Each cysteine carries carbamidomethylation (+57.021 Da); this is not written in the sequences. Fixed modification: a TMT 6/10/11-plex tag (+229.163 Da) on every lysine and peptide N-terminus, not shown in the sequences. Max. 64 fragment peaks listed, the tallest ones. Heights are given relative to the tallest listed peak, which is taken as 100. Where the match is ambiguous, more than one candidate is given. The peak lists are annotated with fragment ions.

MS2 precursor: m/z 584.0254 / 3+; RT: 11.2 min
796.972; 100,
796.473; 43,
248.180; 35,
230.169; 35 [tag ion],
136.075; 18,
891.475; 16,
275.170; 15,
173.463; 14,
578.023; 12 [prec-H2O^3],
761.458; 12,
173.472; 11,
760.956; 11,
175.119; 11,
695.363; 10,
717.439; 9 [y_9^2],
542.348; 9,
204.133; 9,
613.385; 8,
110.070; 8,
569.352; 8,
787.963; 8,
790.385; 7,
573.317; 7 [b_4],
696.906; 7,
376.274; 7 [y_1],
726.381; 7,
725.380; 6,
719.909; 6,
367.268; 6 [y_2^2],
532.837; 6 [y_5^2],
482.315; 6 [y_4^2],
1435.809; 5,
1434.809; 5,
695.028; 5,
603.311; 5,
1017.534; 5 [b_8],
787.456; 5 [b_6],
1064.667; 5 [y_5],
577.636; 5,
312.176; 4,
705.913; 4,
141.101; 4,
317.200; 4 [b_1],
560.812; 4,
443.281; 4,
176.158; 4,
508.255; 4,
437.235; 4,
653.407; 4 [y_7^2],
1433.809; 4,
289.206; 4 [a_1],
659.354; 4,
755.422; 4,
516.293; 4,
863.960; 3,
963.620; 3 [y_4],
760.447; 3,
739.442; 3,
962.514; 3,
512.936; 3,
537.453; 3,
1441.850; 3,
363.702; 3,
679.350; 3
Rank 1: SGAQITTEKK
Probability correct: 0.90
Modifications: only the fixed ones
Monoisotopic mass: 1749.0605 Da
Precursor error: -3.5 ppm
Intensity explained: 19%
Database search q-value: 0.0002
Taxon: Chaetomium thermophilum
Order taken from the database: G2-A3, T7-E8

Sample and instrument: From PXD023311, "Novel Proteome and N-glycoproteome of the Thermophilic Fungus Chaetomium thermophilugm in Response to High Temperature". Sample source (organism): Thermochaetoides thermophila. Sample conditions: strain: CGMCC 3.17990; material: mycelium; medium: CCM medium; time: 3 days growth; temperature: 30, 50 and 55 °C mixed in one TMT set; fraction: 10. Proteolytic enzyme: trypsin. Acquisition: HCD on Q Exactive Plus.